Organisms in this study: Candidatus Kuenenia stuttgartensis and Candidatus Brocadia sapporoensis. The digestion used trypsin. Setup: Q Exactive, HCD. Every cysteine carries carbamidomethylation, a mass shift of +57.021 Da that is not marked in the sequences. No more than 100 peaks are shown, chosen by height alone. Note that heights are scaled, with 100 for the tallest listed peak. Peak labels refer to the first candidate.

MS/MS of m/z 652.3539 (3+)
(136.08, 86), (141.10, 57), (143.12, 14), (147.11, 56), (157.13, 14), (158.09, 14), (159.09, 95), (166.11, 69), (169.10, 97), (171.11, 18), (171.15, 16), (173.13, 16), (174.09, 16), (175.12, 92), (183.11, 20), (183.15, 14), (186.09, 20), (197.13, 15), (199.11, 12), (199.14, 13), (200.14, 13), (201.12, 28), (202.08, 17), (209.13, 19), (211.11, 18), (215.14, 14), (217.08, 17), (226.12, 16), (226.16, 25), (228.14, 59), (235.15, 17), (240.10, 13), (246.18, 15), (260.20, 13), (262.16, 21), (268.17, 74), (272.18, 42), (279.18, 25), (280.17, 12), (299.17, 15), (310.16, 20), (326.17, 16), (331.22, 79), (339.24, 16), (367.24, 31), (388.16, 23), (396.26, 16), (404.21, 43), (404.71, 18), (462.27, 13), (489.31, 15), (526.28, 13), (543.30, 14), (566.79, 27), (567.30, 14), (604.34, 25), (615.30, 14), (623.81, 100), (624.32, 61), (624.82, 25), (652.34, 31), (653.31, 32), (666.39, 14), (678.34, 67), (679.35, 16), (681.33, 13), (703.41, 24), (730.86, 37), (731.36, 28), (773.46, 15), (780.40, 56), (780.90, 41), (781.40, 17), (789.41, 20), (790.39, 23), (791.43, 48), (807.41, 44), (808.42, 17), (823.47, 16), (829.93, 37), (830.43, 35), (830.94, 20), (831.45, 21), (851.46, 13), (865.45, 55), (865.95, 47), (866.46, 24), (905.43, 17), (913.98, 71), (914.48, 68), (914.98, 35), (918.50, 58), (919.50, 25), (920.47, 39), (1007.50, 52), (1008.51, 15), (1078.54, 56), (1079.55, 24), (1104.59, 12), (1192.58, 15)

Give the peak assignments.
623.81 (y10²⁺), 175.12 (y1), 136.08 (imm. Y), 331.22 (y2), 268.17 (PAV internal), 913.98 (y16²⁺), 166.11 (y2²⁺), 914.48 (y16²⁺ 13C), 624.32 (y10²⁺ 13C), 780.40 (y13²⁺), 865.45 (y15²⁺), 865.95 (y15²⁺ 13C), 807.41 (y6), 404.21 (y6²⁺), 780.90 (y13²⁺ 13C), 730.86 (y12²⁺), 829.93 (y14²⁺), 914.98 (y16²⁺ 13C2), 830.43 (y14²⁺ 13C), 367.24 (PAVV internal), 731.36 (y12²⁺ 13C), 566.79 (y9²⁺), 226.16 (b2), 279.18 (b3-H2O), 624.82 (y10²⁺ 13C2), 866.46 (y15²⁺ 13C2), 790.39 (y6-NH3), 830.94 (y14²⁺ 13C2), 789.41 (y6-H2O), 209.13 (b2-NH3), 404.71 (y6²⁺ 13C), 808.42 (y6 13C), 781.40 (y13²⁺ 13C2), 396.26 (b4), 823.47 (b8), 326.17 (PLD internal), 158.09 (y1-NH3), 543.30 (y4), 615.30 (y10-NH3²⁺), 567.30 (y9²⁺ 13C), 526.28 (y4-NH3), 681.33 (y11²⁺), 280.17 (b3-NH3)

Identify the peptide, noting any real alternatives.
KPAVVVDNPLDTYPDRR, confident